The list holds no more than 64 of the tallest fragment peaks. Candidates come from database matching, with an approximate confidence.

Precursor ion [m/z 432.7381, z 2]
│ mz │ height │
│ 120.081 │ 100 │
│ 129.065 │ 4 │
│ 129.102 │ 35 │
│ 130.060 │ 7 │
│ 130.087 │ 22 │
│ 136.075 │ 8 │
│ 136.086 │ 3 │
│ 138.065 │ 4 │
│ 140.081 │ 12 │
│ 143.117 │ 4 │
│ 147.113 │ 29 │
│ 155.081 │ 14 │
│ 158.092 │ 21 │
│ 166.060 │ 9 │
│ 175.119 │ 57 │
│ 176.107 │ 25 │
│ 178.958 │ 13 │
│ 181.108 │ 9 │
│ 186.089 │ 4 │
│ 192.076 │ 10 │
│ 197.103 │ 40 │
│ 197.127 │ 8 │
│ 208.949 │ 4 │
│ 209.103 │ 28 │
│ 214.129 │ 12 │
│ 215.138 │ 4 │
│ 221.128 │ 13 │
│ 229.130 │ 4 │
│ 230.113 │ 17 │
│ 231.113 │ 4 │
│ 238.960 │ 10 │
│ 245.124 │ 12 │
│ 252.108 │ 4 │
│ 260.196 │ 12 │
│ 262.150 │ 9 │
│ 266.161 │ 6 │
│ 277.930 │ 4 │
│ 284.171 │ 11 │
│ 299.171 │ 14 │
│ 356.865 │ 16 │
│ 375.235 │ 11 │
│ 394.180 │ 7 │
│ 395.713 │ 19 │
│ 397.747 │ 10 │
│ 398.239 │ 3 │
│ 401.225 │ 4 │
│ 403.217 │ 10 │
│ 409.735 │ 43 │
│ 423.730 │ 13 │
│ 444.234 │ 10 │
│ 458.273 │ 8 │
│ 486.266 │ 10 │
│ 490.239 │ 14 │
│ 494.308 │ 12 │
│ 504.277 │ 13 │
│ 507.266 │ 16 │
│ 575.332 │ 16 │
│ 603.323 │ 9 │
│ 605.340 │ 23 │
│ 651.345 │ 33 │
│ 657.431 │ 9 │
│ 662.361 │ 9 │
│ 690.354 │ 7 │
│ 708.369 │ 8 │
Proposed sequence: RGEFLSR [85%]; RGFELSR [5%]
Elemental formula: C37H61N13O11 | Monoisotopic mass: 863.4613 Da | Precursor mass error: +0.3 ppm | Explained intensity: 40% | Bonds covered: 5 of 6 | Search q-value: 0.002 | Observed mass: 863.462 Da
Interpreted peaks under the best match:
ion	m/z
y1	175.119
y2	262.150
y3	375.235
y5	651.345
y6	708.369
b2	214.129
b4	490.239
b5	603.323
b6	690.354
y1-NH3	158.092
y2-NH3	245.124
b2-NH3	197.103
a5	575.332
a6	662.361
parent-H2O++	423.730
immonium F	120.081

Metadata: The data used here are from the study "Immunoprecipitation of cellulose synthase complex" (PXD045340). The sample was sourced from Arabidopsis thaliana. Conditions of this sample: material: seedlings; genotype: expressing LTi6b-GFP; treatment: control bait LTi6b-GFP; time: 10 days old; extract: GFP-Trap immunoprecipitation, on-bead trypsin digest. Proteins were proteolysed with trypsin. Instrument: Q Exactive (fragmentation by HCD).